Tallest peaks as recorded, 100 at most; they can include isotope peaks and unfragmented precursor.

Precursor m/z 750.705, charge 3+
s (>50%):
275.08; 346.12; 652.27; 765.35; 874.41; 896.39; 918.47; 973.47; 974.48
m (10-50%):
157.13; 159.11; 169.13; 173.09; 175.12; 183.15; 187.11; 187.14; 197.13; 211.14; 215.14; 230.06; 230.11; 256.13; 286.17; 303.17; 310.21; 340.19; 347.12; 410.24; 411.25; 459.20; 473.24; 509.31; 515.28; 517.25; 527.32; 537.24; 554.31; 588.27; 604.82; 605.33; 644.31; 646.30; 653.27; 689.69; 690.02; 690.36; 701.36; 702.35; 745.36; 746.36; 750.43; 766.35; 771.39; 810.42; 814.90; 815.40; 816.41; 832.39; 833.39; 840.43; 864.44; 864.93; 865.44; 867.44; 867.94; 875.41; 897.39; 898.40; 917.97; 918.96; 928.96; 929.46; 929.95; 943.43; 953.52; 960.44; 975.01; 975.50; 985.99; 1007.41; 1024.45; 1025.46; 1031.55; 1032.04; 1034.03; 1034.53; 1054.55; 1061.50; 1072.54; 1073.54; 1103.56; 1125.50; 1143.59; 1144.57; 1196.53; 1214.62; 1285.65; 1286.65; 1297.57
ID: C[Carbamidomethyl]NALGKPVITATQMLDSM[Oxidation]QR
Posterior probability: 99%
Molecular formula: C92H160N28O31S3 | Calculated mass: 2249.0966 Da | Explained intensity: 38% | Bond coverage: 16 of 19 | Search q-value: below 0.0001 | From protein: Pyruvate kinase (BATR1942_12375, A0ABM5M011) | Organism: Bacillus atrophaeus | Precursor neutral mass: 2249.093 Da | Stretches of unproven order: C1-N2, P7-V8, S17-M18
Fragment assignments:
765.35 y6
346.12 b3
896.39 y7
652.27 y5
275.08 b2
537.24 y4
832.39 y7-CH4SO
701.36 y6-CH4SO
1024.45 y8
766.35 y6+i
588.27 y5-CH4SO
953.52 b9
473.24 y4-CH4SO
653.27 y5+i
459.20 b4
604.82 b12-H2O^2
1061.50 y9-CH4SO
1125.50 y9
702.35 y6-CH4SO+i
840.43 b8
1196.53 y10
1007.41 y8-NH3
175.12 y1
347.12 b3+i
1025.46 y8+i
310.21 int. PVI
867.94 y15^2
1054.55 b10
554.31 b11-H2O^2
605.33 b12-H2O^2+i
644.31 b6
1297.57 y11
303.17 y2
Probably mixed in: TIAAAVVEVEPGGMR, charge 2, m/z 750.40; its peaks: b2 215.14, b3 286.17, y5 517.25, b6 527.32, y7 745.36, y8 874.41, y9 973.47, y10 1072.54, y12 1214.62, y13 1285.65

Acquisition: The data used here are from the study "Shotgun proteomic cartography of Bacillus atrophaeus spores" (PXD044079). The sample derives from Bacillus atrophaeus ATCC 9372. Experimental condition: strain: ATCC 9372; material: spores; extract: SDS-PAGE single band, trypsin digest. For digestion, trypsin was used. Mass spectrometer: Q Exactive HF.